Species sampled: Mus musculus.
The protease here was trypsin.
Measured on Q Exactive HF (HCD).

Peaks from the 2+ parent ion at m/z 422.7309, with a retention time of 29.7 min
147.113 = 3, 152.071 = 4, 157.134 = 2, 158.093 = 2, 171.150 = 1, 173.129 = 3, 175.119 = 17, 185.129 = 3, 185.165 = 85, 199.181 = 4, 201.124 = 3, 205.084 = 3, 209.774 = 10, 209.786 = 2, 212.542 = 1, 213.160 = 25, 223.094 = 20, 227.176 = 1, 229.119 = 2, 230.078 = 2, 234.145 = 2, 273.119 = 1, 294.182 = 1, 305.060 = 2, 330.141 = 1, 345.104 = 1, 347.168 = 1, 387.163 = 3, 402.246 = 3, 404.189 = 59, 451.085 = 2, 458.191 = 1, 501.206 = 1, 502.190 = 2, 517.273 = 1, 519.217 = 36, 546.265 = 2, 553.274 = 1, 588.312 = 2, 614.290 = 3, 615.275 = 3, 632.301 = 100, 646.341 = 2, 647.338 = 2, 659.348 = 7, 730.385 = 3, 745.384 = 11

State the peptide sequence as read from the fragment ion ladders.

Precursor m/z = 422.7309, charge = 2+, neutral mass = 843.447 Da.

y series | from C-terminus | start H2O + H+ (19.018):
y1 175.119: +156.101 = R
y3 347.168: +172.049 = a gap (could be D + G, in either order)
y4 404.189: +57.021 = G
y5 519.217: +115.028 = D
y6 632.301: +113.084 = L/I
y7 745.384: +113.083 = L/I
The whole peptide (MH+) lies 99.07 above the last y ion, matching V

Combined: VLLDG{172.049}R. These steps give only the mass of each gap. I and L are not distinguished.

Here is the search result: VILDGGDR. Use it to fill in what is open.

GD weighs 172.048, for the gap of 172.049.
Whole peptide: calculated 843.445 Da, measured 843.447.

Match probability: 99%
Annotated peaks: 158.09 (y1-NH3+), 175.12 (y1+), 185.17 (a2+), 199.18 (internal IL-CO), 201.12 (internal LD-CO), 213.16 (b2+), 227.18 (internal IL), 229.12 (internal LD), 230.08 (internal DGG), 273.12 (y2-NH3+), 330.14 (y3-NH3+), 345.10 (internal DGGD), 347.17 (y3+), 387.16 (y4-NH3+), 404.19 (y4+), 501.21 (y5-H2O+), 502.19 (y5-NH3+), 519.22 (y5+), 614.29 (y6-H2O+), 615.28 (y6-NH3+), 632.30 (y6+), 745.38 (y7+)